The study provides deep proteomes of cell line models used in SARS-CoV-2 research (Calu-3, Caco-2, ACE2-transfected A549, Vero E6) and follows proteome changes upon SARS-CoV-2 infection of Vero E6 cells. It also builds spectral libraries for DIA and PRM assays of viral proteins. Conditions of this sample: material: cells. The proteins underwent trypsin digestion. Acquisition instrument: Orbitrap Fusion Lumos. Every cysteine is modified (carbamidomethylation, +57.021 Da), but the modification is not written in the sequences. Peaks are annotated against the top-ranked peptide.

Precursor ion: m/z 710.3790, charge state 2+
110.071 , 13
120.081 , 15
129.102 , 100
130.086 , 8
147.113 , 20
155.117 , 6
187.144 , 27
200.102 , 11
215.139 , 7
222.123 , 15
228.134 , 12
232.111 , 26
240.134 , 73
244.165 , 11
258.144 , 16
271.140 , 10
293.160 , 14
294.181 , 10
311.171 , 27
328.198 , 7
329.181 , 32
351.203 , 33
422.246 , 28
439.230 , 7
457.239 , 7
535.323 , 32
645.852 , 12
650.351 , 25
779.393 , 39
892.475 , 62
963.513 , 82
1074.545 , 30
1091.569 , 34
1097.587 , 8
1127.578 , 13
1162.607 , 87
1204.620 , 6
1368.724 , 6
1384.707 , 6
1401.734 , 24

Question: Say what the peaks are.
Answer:
- 147.113: y1
- 294.181: y2
- 351.203: y3
- 535.323: y5
- 650.351: y6
- 779.393: y7
- 892.475: y8
- 963.513: y9
- 1091.569: y10
- 1162.607: y11
- 645.852: y12^2
- 258.144: b2
- 329.181: b3
- 457.239: b4
- 129.102: y1-H2O
- 130.086: y1-NH3
- 1074.545: y10-NH3
- 240.134: b2-H2O
- 311.171: b3-H2O
- 439.230: b4-H2O
- 200.102: AQ internal
- 271.140: AQA internal
- 328.198: KAQ internal
- 120.081: immonium F

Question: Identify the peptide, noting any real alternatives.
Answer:
- EKAQALEDLAGFK	99%

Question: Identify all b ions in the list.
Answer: b2, b3 and b4.

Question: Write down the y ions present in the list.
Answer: y1, y2, y3, y5, y6, y7, y8, y9, y10, y11 and y12.